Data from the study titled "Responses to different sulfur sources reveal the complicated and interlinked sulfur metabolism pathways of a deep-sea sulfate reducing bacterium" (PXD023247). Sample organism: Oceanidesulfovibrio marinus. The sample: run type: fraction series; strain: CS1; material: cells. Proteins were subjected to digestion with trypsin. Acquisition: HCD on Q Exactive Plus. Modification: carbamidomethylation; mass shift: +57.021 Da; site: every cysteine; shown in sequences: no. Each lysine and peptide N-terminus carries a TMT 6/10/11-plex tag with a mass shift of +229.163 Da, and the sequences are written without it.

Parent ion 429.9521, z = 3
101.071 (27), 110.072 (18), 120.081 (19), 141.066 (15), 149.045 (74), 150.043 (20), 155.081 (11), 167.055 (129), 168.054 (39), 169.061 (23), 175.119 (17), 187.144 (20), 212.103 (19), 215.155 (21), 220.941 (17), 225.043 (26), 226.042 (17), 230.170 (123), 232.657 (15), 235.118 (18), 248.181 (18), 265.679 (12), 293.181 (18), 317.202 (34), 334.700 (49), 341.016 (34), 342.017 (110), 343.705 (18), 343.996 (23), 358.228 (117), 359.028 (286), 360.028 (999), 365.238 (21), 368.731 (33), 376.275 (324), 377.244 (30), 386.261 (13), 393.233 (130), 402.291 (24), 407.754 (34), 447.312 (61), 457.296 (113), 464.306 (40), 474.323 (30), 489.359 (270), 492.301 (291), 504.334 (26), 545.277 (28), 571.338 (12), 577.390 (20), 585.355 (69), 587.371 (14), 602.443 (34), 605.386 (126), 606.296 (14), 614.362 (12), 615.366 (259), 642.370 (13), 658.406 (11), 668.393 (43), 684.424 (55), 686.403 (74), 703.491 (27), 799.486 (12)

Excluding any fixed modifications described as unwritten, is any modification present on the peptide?
No, none.

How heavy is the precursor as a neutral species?
1286.834 Da, where the mass equals 3 times (m/z − 1.00728).

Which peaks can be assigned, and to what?
y1 = 376.28, y2 = 489.36, tag ion = 230.17, b1 = 358.23, b2 = 457.30, b4 = 686.40, b3 = 585.36, b4-H2O = 668.39, y3 = 602.44, y4 = 703.49, Q immonium = 101.07, b5 = 799.49, a4 = 658.41

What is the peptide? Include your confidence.
QVQTLLK
Confidence: secure

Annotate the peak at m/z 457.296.
That peak, m/z 457.296, is b2: the first 2 residues (QV), charge 1+.

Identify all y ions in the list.
y1, y2, y3 and y4.

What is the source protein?
Pyrroline-5-carboxylate reductase (proC, A0A6P1ZEE9), residues 72 to 78.